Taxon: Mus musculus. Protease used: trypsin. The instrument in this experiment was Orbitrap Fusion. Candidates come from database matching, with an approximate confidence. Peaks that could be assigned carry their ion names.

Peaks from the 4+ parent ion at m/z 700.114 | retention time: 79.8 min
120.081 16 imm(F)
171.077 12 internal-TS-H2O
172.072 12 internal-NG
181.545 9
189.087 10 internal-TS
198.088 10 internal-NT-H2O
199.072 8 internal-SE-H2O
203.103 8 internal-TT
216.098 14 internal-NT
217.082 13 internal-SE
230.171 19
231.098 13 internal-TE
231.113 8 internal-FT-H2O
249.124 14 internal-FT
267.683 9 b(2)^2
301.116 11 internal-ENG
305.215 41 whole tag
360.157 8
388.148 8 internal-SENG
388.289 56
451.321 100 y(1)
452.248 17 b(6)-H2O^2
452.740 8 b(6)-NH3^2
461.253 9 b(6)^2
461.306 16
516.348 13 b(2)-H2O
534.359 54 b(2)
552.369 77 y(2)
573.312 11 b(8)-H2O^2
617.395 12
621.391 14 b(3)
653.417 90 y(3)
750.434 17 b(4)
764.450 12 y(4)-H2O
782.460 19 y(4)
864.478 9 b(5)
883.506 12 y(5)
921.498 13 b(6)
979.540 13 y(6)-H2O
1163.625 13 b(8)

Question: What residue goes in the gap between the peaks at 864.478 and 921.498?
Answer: The separation is 57.020, consistent with glycine (G) at residue mass 57.021.

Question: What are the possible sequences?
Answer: TK[TMTpro]SENGLEFTSSGSANTETTK[TMTpro] [99%]